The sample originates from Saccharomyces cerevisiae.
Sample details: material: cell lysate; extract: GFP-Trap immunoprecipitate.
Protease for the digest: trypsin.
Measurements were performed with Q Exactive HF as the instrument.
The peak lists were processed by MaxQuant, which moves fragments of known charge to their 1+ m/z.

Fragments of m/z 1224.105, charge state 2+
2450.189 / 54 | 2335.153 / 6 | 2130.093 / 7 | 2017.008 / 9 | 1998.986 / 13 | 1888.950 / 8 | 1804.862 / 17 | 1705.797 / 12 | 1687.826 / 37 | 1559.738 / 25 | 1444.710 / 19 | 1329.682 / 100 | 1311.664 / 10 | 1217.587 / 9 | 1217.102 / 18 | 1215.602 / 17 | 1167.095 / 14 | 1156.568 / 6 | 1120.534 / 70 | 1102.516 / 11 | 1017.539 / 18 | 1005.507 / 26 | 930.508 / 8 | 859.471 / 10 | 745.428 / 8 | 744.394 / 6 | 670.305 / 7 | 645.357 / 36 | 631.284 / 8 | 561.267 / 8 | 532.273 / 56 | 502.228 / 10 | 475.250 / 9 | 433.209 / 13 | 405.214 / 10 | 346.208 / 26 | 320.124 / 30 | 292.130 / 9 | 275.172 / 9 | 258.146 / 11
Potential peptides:
- NGFIQSLKDDPSQSAN[Deamidated]VLGEAQK (0.80)
- NGFIQSLKDDPSQ[Deamidated]SANVLGEAQK (0.10)
Same sequence; the site is what is uncertain.
Source protein: Immunoglobulin G-binding protein A (spa, P38507) | Species: Staphylococcus aureus | Neutral mass: 2446.195 Da
Fragment matches for the first candidate:
mz,ion
258.146,y2-NH3
275.172,y2
346.208,y3
475.250,y4
532.273,y5
645.357,y6
1017.539,y10
1167.095,y22++
1215.602,b11
1311.664,y13-H2O
1329.682,y13
1444.710,y14
1559.738,y15
1687.826,y16
1998.986,y19-NH3